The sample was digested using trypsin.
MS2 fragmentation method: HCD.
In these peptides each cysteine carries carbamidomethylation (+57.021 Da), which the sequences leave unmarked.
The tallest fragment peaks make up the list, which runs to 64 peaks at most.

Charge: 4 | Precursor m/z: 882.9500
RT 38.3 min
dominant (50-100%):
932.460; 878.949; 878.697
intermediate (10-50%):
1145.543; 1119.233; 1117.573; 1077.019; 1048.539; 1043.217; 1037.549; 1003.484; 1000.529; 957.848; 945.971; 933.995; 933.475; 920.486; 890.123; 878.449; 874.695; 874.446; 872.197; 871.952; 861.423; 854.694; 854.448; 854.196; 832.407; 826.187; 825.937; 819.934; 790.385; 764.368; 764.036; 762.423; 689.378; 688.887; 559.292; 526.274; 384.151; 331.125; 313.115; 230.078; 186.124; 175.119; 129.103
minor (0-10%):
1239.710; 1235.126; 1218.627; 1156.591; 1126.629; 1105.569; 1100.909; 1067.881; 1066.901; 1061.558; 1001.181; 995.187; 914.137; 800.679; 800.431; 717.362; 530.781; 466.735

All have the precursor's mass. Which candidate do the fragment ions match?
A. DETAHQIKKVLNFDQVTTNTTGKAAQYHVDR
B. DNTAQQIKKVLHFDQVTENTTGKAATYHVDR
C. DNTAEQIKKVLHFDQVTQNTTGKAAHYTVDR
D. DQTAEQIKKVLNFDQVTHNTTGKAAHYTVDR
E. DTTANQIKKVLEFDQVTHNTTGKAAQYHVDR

Which one? B, DNTAQQIKKVLHFDQVTENTTGKAATYHVDR. Ion types: b and y; matched: 4 for A, 32 for B, 20 for C, 14 for D and 3 for E.

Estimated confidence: confident
Fragment assignments:
  175.119 y1
  186.124 int(GK)
  230.078 b2
  313.115 b3-H2O
  331.125 b3
  384.151 b4-H2O
  466.735 y8++
  526.274 y4
  530.781 y9++
  559.292 y10++
  688.887 b12++
  717.362 y13++
  762.423 b13++
  764.036 y20+++
  764.368 y20+++ 13C
  790.385 y6
  819.934 b14++
  832.407 y15++
  854.196 y30++++
  854.448 y30++++ 13C
  854.694 y30++++ 13C2
  861.423 y7
  878.449 precursor-H2O++++
  878.697 precursor-NH3++++
  878.949 precursor-NH3++++ 13C
  890.123 b24+++
  932.460 y8
  945.971 y17++
  957.848 y25+++
  1000.529 y26+++
  1003.484 y18++
  1043.217 y27+++
  1048.539 b18++
  1066.901 y28+++
  1077.019 y19++
  1105.569 b19++
  1117.573 y10
  1126.629 b10
  1145.543 y20++
  1218.627 y11
  1235.126 b22++
  1239.710 b11